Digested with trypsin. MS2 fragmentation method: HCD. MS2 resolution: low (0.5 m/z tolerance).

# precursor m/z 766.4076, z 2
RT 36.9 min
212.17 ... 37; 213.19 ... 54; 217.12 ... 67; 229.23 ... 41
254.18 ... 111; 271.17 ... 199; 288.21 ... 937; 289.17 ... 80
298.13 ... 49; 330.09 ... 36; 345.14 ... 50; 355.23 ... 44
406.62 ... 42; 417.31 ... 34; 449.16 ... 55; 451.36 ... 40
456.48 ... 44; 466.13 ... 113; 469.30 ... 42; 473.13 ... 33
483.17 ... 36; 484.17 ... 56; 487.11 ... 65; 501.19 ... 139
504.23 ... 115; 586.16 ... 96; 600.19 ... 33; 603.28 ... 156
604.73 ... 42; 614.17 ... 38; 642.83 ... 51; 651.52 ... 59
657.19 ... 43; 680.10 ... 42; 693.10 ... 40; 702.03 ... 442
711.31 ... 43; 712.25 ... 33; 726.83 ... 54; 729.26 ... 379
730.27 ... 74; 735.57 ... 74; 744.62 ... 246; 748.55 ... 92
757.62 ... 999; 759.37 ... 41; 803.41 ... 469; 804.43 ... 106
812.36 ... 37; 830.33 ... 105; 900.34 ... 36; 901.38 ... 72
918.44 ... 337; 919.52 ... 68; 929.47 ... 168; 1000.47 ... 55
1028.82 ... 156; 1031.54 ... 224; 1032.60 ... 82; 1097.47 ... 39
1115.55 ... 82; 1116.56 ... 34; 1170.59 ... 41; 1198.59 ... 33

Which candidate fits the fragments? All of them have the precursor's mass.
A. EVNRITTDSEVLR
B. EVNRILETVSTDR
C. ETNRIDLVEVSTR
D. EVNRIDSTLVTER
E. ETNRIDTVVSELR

Answer: E
Ion matches (b and y): 5 for A, 2 for B, 9 for C, 4 for D and 17 for E.

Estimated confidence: 99%
Explained peaks:
- precursor-H2O++, 757.62
- y2, 288.21
- y7, 803.41
- y12++, 702.03
- b6, 729.26
- y8, 918.44
- y9, 1031.54
- y2-NH3, 271.17
- b8, 929.47
- y5, 603.28
- b4, 501.19
- y4, 504.23
- y7 isotope, 804.43
- b7, 830.33
- b10, 1115.55
- y9 isotope, 1032.60
- b6 isotope, 730.27
- y8 isotope, 919.52
- y4-NH3, 487.11
- b4-NH3, 484.17
- a9, 1000.47
- b3, 345.14
- b6-H2O, 711.31
- y10-NH3, 1170.59
- b10-H2O, 1097.47
- b7-H2O, 812.36
- b4-H2O, 483.17
- y8-H2O, 900.34
- b10 isotope, 1116.56
- y3, 417.31
- a4, 473.13